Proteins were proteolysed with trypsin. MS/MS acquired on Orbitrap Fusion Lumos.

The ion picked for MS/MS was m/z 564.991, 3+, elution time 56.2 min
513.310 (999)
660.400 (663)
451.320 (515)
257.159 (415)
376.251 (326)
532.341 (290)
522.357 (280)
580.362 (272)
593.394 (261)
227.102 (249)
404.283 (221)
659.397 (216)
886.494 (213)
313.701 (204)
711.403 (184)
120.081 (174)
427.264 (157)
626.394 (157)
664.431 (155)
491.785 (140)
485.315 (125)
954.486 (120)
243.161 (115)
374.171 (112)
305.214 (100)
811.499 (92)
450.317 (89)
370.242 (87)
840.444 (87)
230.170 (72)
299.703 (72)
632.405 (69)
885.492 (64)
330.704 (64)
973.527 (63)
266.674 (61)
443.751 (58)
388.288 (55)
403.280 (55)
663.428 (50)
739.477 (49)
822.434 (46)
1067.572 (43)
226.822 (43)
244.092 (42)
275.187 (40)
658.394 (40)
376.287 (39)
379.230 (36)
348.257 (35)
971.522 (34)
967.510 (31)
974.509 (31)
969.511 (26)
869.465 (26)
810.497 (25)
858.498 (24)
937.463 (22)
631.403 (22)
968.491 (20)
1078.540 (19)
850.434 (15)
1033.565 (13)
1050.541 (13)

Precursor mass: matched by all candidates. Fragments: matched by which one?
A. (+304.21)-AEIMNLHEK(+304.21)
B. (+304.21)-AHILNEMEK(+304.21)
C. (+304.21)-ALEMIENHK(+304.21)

(+304.21)-AHILNEMEK(+304.21), option B. Match counts for b and y ions: 3 for A, 15 for B and 2 for C.

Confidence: 0.99
Explained peaks:
244.092 → internal NE
257.159 → b2++
305.214 → cleaved tag
313.701 → b3++
348.257 → a1
370.242 → b4++
376.251 → b1
427.264 → b5++
451.320 → y1
485.315 → a2
491.785 → b6++
513.310 → b2
580.362 → y2
626.394 → b3
711.403 → y3
739.477 → b4
822.434 → y4-H2O
840.444 → y4
937.463 → y5-NH3
954.486 → y5
1050.541 → y6-NH3
1067.572 → y6